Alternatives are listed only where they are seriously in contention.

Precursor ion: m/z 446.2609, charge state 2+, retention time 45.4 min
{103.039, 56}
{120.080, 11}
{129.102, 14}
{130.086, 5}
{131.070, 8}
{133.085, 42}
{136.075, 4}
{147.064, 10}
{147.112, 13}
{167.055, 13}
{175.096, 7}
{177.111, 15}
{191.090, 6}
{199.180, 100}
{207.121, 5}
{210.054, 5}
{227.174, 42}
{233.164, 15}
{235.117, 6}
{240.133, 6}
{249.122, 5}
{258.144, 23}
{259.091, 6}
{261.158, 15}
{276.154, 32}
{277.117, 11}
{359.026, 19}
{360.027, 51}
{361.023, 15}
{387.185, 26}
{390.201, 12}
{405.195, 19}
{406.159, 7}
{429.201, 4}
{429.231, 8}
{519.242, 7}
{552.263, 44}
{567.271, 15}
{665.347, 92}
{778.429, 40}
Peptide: ILLFEEK [confident, 99%]
PTMs: none | Calculated mass: 890.5113 Da | Explained intensity: 65% | Backbone bonds with an ion: 6 of 6 | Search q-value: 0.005 | Termini: one end was not made by the enzyme | Order not shown by the fragments: none
Matched peaks: y1 = 147.112, y2 = 276.154, y3 = 405.195, y4 = 552.263, y5 = 665.347, y6 = 778.429, b2 = 227.174, y1-H2O = 129.102, y1-NH3 = 130.086, y2-H2O = 258.144, y3-H2O = 387.185, a2 = 199.180, internal LF-CO = 233.164, internal FE-CO = 249.122, internal EE = 259.091, internal LF = 261.158, internal FE = 277.117, internal LFE = 390.201, internal FEE = 406.159, internal LFEE = 519.242, Imm-F = 120.080

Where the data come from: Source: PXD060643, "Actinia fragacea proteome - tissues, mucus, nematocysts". The material is from Actinia fragacea. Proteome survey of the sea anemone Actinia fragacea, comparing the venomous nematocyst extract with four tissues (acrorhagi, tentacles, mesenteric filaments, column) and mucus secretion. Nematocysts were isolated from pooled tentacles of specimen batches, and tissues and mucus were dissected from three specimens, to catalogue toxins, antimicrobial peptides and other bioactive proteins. Recorded for this sample: extract: SDT buffer protein extract, trypsin digest. Digestion of the proteins employed trypsin. Run on Q Exactive HF, fragmented with HCD.